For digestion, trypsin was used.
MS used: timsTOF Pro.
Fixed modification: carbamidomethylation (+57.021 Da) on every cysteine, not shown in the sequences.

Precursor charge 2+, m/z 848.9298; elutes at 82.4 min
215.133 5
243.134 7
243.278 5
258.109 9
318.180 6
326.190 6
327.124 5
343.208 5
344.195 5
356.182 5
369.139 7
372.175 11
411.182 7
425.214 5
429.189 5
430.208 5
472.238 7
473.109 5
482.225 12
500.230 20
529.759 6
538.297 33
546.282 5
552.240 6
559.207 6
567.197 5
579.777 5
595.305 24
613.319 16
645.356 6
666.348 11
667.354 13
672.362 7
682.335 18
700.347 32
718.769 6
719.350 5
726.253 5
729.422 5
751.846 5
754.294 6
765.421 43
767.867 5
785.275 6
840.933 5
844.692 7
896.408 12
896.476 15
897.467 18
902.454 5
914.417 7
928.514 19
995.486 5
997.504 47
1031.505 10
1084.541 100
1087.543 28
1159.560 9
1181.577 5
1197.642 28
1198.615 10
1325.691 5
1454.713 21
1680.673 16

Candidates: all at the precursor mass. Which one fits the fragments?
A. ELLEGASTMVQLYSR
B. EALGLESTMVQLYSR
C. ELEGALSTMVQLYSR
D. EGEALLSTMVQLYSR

ELEGALSTMVQLYSR, labeled C. Series b and y, matched ions: 13 for A, 11 for B, 18 for C and 13 for D.

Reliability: near certain, 99%
What each peak is: 243.134 -> b2 | 258.109 -> int(EGA) | 372.175 -> b3 | 411.182 -> b4-H2O | 425.214 -> y3 | 429.189 -> b4 | 472.238 -> a5 | 482.225 -> b5-H2O | 500.230 -> b5 | 538.297 -> y4 | 595.305 -> b6-H2O | 613.319 -> b6 | 666.348 -> y5 | 682.335 -> b7-H2O | 700.347 -> b7 | 719.350 -> y13-NH3^2 | 765.421 -> y6 | 896.476 -> y7 | 914.417 -> b9-H2O | 997.504 -> y8 | 1031.505 -> b10 | 1084.541 -> y9 | 1159.560 -> b11 | 1197.642 -> y10 | 1325.691 -> y12 | 1454.713 -> y13